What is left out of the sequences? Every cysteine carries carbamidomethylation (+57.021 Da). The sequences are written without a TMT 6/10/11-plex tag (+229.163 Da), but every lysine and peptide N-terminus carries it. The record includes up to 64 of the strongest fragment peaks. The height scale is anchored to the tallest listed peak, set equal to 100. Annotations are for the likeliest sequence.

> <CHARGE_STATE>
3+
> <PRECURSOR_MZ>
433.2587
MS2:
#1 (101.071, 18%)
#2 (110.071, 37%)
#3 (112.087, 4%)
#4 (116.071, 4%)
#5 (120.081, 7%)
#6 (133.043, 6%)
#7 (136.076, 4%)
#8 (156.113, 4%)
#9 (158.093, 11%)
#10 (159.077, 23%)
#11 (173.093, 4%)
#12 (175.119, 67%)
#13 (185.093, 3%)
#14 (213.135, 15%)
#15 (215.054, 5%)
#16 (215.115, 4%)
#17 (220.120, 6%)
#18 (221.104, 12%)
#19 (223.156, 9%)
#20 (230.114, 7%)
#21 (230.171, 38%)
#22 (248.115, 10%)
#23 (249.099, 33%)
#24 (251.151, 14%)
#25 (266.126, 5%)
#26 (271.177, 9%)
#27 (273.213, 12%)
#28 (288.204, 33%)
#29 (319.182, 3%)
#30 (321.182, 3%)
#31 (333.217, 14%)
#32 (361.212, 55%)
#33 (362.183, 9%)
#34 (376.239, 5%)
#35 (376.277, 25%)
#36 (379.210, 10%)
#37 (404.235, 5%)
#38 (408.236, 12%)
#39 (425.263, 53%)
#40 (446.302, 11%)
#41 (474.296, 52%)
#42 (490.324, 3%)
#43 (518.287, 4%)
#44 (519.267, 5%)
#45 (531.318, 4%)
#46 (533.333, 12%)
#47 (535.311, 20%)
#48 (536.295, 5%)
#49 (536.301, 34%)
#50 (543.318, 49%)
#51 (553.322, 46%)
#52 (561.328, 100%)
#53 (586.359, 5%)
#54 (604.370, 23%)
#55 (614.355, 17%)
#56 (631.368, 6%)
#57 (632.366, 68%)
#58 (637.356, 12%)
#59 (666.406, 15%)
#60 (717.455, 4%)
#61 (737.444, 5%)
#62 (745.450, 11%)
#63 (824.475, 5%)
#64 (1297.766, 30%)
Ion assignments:
* 561.328 = b3
* 632.366 = b4
* 175.119 = y1
* 361.212 = b1
* 425.263 = y3
* 474.296 = b2
* 543.318 = b3-H2O
* 553.322 = y4
* 230.171 = tag ion
* 110.071 = H immonium
* 288.204 = y2
* 1297.766 = parent
* 604.370 = a4
* 159.077 = internal SA
* 535.311 = y4-H2O
* 101.071 = Q immonium
* 614.355 = b4-H2O
* 666.406 = y5
* 213.135 = y3++
* 251.151 = internal HL
* 333.217 = a1
* 408.236 = y3-NH3
* 533.333 = a3
* 745.450 = b5
* 446.302 = a2
* 158.093 = y1-NH3
* 379.210 = internal LQH
* 223.156 = internal HL-CO
* 271.177 = y2-NH3
* 266.126 = internal QH
* 536.295 = y4-NH3
* 824.475 = y7
* 737.444 = y6
* 112.087 = R-NH3 immonium
* 717.455 = a5
ID: MLSALQHLR (0.99)
Precursor mass error: +0.3 ppm
Bonds covered: 8 of 8
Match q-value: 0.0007
Source protein: F-box/LRR-repeat protein 18 (FBXL18, Q96ME1)
Position in protein: 139-147
Species: Homo sapiens
Observed mass: 1296.754 Da

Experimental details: The sample was obtained from Homo sapiens. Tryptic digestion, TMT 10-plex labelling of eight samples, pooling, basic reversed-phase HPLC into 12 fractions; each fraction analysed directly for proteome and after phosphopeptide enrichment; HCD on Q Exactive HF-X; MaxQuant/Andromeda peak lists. The sample: strain: iPSC line with NKX2-1 GFP and SFTPC tdTomato reporters; material: iPSC-derived alveolar epithelial type 2 cells; genotype: doxycycline-inducible KRAS G12D in AAVS1; extract: whole proteome; tmt mix: doxycycline vs vehicle. Protein cleavage by trypsin. Note that the instrument was Q Exactive HF-X. Charge deconvolution was applied to those fragments whose charge was readable.